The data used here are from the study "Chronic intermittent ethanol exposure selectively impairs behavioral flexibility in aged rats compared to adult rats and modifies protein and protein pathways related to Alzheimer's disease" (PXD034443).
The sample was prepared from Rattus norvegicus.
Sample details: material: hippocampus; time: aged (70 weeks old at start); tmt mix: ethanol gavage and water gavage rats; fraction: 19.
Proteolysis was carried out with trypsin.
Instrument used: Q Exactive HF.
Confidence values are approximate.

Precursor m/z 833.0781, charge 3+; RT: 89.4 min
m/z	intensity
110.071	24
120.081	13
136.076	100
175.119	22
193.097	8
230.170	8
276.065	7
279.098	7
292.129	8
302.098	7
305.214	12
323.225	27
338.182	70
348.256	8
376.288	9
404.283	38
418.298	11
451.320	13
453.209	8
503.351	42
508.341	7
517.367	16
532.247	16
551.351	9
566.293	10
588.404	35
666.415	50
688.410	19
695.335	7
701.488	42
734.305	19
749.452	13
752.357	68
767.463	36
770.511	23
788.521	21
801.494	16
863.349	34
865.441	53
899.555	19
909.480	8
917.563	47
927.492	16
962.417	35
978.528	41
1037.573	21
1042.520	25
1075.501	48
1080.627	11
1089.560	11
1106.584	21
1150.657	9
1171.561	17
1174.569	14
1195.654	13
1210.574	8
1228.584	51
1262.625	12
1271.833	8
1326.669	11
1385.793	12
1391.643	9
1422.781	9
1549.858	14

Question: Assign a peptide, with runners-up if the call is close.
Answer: (tmtpro)-VVYTC(cam)DEGYQLLGEIDYR
Confidence in the match: near certain, 99%
Also possible: -

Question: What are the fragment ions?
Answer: y1 +R = 175.12; y2 +Y = 338.18; y3 +D = 453.21; y4 +I = 566.29; y5 +E = 695.34; y6 +G = 752.36; y7 +L = 865.44; y8 +L = 978.53; y9 +Q = 1106.58; y11 +GY = 1326.67; b1 +(tmtpro)-V = 404.28; b2 +V = 503.35; b3 +Y = 666.42; b4 +T = 767.46; b5 +C(cam) = 927.49; b6 +D = 1042.52; b7 +E = 1171.56; b8 +G = 1228.58; b9 +Y = 1391.64; y9-NH3 = 1089.56; b4-H2O = 749.45; b5-H2O = 909.48; b8-H2O = 1210.57; a1 = 376.29; C(cam)D internal = 276.07; DY internal = 279.10; YQ internal = 292.13; DEG internal = 302.10; imm(Y) = 136.08; cleaved tag = 305.21

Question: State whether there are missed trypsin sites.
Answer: The peptide contains none.

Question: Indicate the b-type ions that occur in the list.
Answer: b1, b2, b3, b4, b5, b6, b7, b8 and b9.

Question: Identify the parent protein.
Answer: Complement factor H (Cfh, Q91YB6), residues 110 to 127; the same sequence is also encoded elsewhere (other genes: 1).